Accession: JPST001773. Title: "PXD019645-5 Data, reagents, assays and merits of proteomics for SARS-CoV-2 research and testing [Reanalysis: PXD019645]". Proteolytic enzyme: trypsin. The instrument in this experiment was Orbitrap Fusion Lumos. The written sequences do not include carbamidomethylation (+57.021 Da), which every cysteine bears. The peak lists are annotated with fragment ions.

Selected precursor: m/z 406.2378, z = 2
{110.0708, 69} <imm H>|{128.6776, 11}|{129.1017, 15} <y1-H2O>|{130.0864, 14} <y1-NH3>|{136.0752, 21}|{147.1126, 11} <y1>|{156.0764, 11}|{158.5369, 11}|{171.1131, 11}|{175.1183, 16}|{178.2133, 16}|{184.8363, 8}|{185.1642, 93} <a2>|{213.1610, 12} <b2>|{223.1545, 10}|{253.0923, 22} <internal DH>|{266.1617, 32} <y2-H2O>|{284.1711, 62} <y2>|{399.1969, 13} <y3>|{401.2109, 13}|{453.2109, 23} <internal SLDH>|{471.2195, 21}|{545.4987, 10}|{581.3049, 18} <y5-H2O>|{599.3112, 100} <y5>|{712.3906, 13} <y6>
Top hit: VISLDHK (confidence 50%); VLSLDHK (confidence 50%)
I/L variants: identical fragment masses.
Neutral mass: 810.461 Da